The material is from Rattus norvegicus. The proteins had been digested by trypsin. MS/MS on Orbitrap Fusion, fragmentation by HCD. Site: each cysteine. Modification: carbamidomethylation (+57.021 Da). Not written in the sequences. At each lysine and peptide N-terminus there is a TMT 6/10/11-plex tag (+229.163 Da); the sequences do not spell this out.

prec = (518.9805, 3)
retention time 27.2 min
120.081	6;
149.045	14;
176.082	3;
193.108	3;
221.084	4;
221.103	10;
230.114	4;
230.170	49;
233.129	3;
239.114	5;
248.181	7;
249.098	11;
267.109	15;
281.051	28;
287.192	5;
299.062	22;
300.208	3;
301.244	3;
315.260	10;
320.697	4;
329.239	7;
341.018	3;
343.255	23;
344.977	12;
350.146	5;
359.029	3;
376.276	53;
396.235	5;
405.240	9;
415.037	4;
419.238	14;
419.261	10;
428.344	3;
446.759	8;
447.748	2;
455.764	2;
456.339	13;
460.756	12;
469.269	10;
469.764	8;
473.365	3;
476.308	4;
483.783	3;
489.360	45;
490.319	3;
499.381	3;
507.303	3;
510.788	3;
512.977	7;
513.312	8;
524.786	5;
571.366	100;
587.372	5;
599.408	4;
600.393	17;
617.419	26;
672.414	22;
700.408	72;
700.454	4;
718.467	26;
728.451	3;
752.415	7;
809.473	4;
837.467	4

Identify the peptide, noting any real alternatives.
LIDEHTQLK
Match confidence: 0.99

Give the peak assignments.
b3 571.366
b4 700.408
y1 376.276
whole tag 230.170
y2 489.360
y4 718.467
y3 617.419
b1 343.255
a4 672.414
y3-NH3 600.393
EH internal 267.109
b5++ 419.238
b2 456.339
b6-H2O++ 460.756
EH-H2O internal 249.098
a1 315.260
HT-H2O internal 221.103
y5-H2O++ 419.261
parent-H2O+++ 13C 513.312
b6++ 469.764
parent-H2O+++ 512.977
b7-H2O++ 524.786
HT internal 239.114
TQ internal 230.114
a5 809.473
b5 837.467
y4-H2O 700.454
y3-H2O 599.408
a2 428.344
y6-H2O++ 483.783

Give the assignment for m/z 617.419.
The ion observed at m/z 617.419 is y3. It represents the last 3 residues (QLK), charge 1+.

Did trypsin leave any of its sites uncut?
There are none.

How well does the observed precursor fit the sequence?
Since the calculated m/z is 518.9800, the error works out to +0.9 ppm.

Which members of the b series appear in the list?
b1, b2, b3, b4, b5 and b6.